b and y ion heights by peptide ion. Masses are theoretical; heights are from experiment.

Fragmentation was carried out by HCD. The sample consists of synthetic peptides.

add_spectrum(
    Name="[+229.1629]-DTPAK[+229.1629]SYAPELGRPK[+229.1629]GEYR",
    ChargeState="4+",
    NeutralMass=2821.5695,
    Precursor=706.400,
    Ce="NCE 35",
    ms2=[(338.182,100,"y2"),(345.197,52,"b1"),(883.493,48,"b18^3"),(175.119,41,"y1"),(652.885,41,"y9^2"),(829.139,32,"b17^3"),(646.866,28,"b8^2"),(695.393,25,"b9^2"),(446.245,23,"b2"),(759.914,21,"b10^2"),(826.800,21,"y18^3"),(793.118,20,"y17^3"),(978.557,20,"y6"),(611.348,19,"b7^2"),(765.933,19,"y11^2"),(486.300,17,"b5^2"),(529.816,12,"b6^2"),(801.452,9,"y12^2"),(926.499,9,"y14^2"),(615.681,8,"b13^3"),(882.983,8,"y13^2"),(614.335,7,"b4"),(489.782,5,"y6^2"),(567.833,4,"y7^2"),(760.767,4,"y16^3"),(816.456,4,"b11^2"),(596.343,3,"y8^2")]
)

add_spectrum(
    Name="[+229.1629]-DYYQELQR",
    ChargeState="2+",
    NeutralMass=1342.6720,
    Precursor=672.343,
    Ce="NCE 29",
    ms2=[(175.119,100,"y1"),(928.425,84,"b5"),(345.197,75,"b1"),(416.262,58,"y3"),(671.324,57,"b3"),(999.489,49,"y7"),(799.382,43,"b4"),(508.260,37,"b2"),(1041.509,29,"b6"),(836.426,18,"y6"),(1169.568,17,"b7"),(303.178,10,"y2"),(545.304,8,"y4")]
)

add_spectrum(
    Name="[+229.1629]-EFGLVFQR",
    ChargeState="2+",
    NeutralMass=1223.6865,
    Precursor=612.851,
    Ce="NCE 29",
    ms2=[(775.455,100,"b5"),(175.119,60,"y1"),(676.387,55,"b4"),(922.524,54,"b6"),(866.488,52,"y7"),(359.213,48,"b1"),(1050.582,46,"b7"),(719.420,23,"y6"),(506.281,16,"b2"),(563.303,13,"b3"),(549.314,6,"y4"),(303.178,5,"y2"),(450.246,4,"y3"),(662.398,4,"y5")]
)

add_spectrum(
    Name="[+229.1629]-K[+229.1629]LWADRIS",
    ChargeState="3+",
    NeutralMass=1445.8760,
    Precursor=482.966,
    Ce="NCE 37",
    ms2=[(536.831,100,"b5^2"),(375.235,51,"y3"),(443.799,36,"b3^2"),(479.318,35,"b4^2"),(294.218,33,"b1^2"),(350.760,29,"b2^2"),(561.299,17,"y5"),(747.378,16,"y6"),(860.462,14,"y7"),(106.050,8,"y1"),(219.134,6,"y2"),(490.262,5,"y4"),(614.882,5,"b6^2"),(587.428,4,"b1"),(700.512,1,"b2"),(1072.656,1,"b5")]
)

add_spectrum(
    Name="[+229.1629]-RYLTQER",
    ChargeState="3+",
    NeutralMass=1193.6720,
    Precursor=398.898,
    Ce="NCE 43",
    ms2=[(175.119,100,"y1"),(533.268,25,"y4"),(646.352,18,"y5"),(382.237,16,"b4^2"),(304.162,13,"y2"),(275.171,12,"b2^2"),(432.220,12,"y3"),(331.713,11,"b3^2"),(446.266,5,"b5^2"),(510.787,5,"b6^2"),(809.415,2,"y6")]
)

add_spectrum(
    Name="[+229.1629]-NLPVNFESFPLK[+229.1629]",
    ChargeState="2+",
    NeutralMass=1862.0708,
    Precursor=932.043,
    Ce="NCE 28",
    ms2=[(457.297,100,"b2"),(586.413,57,"y3"),(344.213,27,"b1"),(376.276,27,"y1"),(1406.788,22,"y10"),(820.513,16,"y5"),(653.418,14,"b4"),(1277.673,11,"b9"),(733.481,8,"y4"),(760.440,8,"y11^2"),(767.461,8,"b5"),(914.530,8,"b6"),(949.556,8,"y6"),(1043.572,8,"b7"),(703.898,5,"y10^2"),(1096.624,5,"y7"),(1130.604,5,"b8"),(1210.667,5,"y8"),(1487.810,3,"b11")]
)

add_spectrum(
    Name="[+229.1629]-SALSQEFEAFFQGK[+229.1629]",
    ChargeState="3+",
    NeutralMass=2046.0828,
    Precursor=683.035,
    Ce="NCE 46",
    ms2=[(845.457,100,"b6"),(433.297,90,"y2"),(501.323,82,"b3"),(388.239,54,"b2"),(716.414,54,"b5"),(588.355,39,"b4"),(561.356,38,"y3"),(376.276,37,"y1"),(708.424,25,"y4"),(317.202,15,"b1"),(992.525,9,"b7"),(855.493,8,"y5"),(1121.568,8,"b8"),(926.530,4,"y6")]
)

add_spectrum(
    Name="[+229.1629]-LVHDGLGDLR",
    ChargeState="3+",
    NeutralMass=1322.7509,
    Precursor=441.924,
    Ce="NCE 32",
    ms2=[(288.203,100,"y2"),(442.323,97,"b2"),(630.357,54,"y6"),(745.384,41,"y7"),(343.254,40,"b1"),(175.119,30,"y1"),(347.708,27,"b4^2"),(290.194,26,"b3^2"),(460.251,16,"y4"),(376.219,14,"b5^2"),(518.785,14,"b8^2"),(579.382,14,"b3"),(573.336,6,"y5"),(461.271,4,"b7^2"),(751.430,3,"b5")]
)

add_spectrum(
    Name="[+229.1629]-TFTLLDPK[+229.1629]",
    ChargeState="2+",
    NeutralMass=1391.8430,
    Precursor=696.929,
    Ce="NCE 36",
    ms2=[(473.328,100,"y2"),(920.529,54,"b6"),(579.334,10,"b3"),(692.418,10,"b4"),(331.218,8,"b1"),(805.502,7,"b5"),(478.286,6,"b2"),(376.276,4,"y1"),(588.355,4,"y3"),(701.440,2,"y4"),(814.524,2,"y5"),(915.571,2,"y6"),(1062.640,2,"y7")]
)

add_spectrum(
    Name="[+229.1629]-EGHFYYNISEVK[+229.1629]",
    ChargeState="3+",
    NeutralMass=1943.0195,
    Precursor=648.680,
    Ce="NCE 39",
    ms2=[(553.293,100,"b3"),(350.684,76,"b4^2"),(691.419,70,"y4"),(277.150,53,"b3^2"),(432.216,51,"b5^2"),(376.276,46,"y1"),(700.362,37,"b4"),(475.344,35,"y2"),(570.769,21,"b7^2"),(604.387,20,"y3"),(513.748,15,"b6^2"),(863.425,14,"b5"),(416.234,13,"b2"),(804.503,12,"y5"),(918.546,10,"y6"),(1081.609,5,"y7"),(1140.531,5,"b7"),(359.213,4,"b1"),(1026.488,3,"b6"),(627.311,2,"b8^2")]
)

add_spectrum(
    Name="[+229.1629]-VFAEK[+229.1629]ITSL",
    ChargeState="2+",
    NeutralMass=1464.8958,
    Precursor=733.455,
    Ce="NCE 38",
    ms2=[(329.239,100,"b1"),(517.326,79,"b5^2"),(624.392,67,"b7^2"),(573.868,63,"b6^2"),(1137.672,50,"y8"),(676.387,43,"b4"),(476.307,37,"b2"),(990.603,34,"y7"),(667.908,33,"b8^2"),(790.524,27,"y5"),(547.344,25,"b3"),(919.566,17,"y6"),(219.134,4,"y2"),(1033.645,3,"b5")]
)

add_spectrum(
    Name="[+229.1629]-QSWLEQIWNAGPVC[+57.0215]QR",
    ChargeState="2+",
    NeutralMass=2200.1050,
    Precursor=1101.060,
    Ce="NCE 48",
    ms2=[(358.229,100,"b1"),(445.261,87,"b2"),(631.340,38,"b3"),(175.119,36,"y1"),(744.424,21,"b4"),(873.467,21,"b5"),(1001.525,13,"b6"),(303.178,8,"y2"),(463.208,8,"y3"),(659.329,7,"y5"),(787.388,7,"y7"),(716.351,5,"y6"),(1087.510,4,"y9"),(901.431,2,"y8"),(1114.609,2,"b7"),(562.277,1,"y4")]
)

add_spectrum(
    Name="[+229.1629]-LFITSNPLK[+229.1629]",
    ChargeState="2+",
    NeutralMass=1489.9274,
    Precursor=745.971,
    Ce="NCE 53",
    ms2=[(343.254,100,"b1"),(490.323,57,"b2"),(376.276,36,"y1"),(586.413,20,"y3"),(603.407,14,"b3"),(489.360,8,"y2"),(704.454,6,"b4"),(791.486,3,"b5"),(700.456,2,"y4"),(905.529,2,"b6"),(787.488,1,"y5")]
)